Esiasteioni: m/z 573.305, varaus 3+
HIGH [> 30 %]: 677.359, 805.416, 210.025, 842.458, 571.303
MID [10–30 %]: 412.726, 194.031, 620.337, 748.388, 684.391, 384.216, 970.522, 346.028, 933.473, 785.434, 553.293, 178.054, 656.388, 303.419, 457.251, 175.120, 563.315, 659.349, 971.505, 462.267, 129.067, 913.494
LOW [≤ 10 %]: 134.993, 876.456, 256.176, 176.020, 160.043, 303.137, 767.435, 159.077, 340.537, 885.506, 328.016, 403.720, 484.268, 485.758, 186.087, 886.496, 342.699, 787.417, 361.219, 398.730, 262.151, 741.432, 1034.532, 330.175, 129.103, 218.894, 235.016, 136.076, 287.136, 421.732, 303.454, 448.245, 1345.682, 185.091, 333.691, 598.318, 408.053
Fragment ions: y1 +R (175.120), y2 +S (262.151), y3 +V (361.219), y4 +T (462.267), y5 +T (563.315), y6 +G (620.337), y7 +G (677.359), y8 +A (748.388), y9 +G (805.416), y10 +A (876.456), y11 +G (933.473), y12 +T (1034.532), b2 +RV (256.176), b4 +PM (484.268), b5 +S (571.303), b6 +L (684.391), b6++ (342.699), b7 +T (785.434), b8 +G (842.458), b8++ (421.732), b9 +A (913.494), b9++ (457.251), b10 +G (970.522), b10++ (485.758), y7-H2O (659.349), y7-H2O++ (330.175), b5-H2O (553.293), b6-H2O++ (333.691), b7-H2O++ (384.216), b8-H2O++ (412.726), b9-H2O++ (448.245), a6 (656.388), GA internal (129.067), TG internal (159.077), GAG internal (186.087), TGAG internal (287.136)
Matches:
  RVPMSLTGAGAGGTTVSR [high]
Modified residues: none; Elemental formula: C70H124N24O24S; Intensity explained: 72%; Bonds covered: 15 of 17; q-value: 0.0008; Source protein: Uncharacterized protein, isoform A (Dvir\GJ14541, B4MC03); Residues: 24-41; Organism: Drosophila virilis; Neutral mass: 1716.893 Da

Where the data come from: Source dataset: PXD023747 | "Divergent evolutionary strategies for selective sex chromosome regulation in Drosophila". Biological source: Drosophila virilis. Protease for the digest: trypsin. Data were collected with HCD fragmentation on Q Exactive HF.